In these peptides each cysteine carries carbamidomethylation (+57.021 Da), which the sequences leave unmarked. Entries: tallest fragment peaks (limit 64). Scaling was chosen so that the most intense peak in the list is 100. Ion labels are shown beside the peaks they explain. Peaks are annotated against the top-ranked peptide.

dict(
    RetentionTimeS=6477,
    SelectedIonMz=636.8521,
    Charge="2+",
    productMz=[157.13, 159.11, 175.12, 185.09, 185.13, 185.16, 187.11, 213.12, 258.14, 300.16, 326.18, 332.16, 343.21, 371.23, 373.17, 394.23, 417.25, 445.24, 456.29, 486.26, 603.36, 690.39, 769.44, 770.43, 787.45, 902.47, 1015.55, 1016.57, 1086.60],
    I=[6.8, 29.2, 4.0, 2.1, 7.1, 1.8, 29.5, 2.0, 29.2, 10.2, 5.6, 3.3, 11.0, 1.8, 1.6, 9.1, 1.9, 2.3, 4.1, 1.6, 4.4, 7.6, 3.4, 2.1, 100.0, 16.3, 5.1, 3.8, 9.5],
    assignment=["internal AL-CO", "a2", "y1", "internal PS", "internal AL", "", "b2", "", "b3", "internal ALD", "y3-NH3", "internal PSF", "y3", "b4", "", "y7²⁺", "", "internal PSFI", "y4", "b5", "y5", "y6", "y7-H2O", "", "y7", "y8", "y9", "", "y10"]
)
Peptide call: SVALDPSFIPAR [near certain]
PTMs: none
Theoretical neutral mass: 1271.6874 Da
Precursor mass error: +1.8 ppm
Share of listed intensity explained: 96%
Backbone bonds with an ion: 9 of 11
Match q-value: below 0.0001
Precursor neutral mass: 1271.690 Da

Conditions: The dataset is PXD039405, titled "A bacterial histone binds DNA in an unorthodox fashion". Recorded for this sample: organism: Bdellovibrio bacteriovorus; material: cells; extract: whole cell extract; method: Q Exactive, HCD, 120 min gradient. The protease here was trypsin. Fragmentation type: HCD.